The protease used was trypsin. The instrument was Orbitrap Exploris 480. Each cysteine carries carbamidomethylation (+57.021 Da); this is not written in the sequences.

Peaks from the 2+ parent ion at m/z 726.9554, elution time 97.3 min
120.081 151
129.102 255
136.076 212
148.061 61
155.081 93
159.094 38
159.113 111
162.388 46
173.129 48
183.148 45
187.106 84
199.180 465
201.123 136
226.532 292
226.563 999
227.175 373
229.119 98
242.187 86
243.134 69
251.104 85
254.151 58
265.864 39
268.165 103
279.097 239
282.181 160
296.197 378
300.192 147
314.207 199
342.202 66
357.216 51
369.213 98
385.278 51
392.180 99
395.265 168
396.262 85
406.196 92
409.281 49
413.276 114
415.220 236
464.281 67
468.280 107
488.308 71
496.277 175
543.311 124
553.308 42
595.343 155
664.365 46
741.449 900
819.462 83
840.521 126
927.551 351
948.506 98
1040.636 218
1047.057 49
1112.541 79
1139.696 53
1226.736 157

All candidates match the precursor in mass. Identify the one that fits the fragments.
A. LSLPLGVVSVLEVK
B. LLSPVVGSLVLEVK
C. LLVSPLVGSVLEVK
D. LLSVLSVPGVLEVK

D, namely LLSVLSVPGVLEVK. How many b and y ions match? 4 for A, 5 for B, 5 for C and 11 for D.

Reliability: high
Peak labels: 488.308: y4, 741.449: y7, 840.521: y8, 927.551: y9, 464.281: y9^2, 1040.636: y10, 1139.696: y11, 1226.736: y12, 227.175: b2, 314.207: b3, 413.276: b4, 129.102: y1-H2O, 357.216: y3-H2O, 296.197: b3-H2O, 395.265: b4-H2O, 199.180: a2, 155.081: int. PG, 159.113: int. SV-CO, 173.129: int. LS-CO, 187.106: int. SV, 201.123: int. LS, 229.119: int. EV, 243.134: int. LE, 254.151: int. VPG, 282.181: int. LSV-H2O, 300.192: int. LSV, 342.202: int. VLE, 496.277: int. PGVLE, 595.343: int. PGVLEV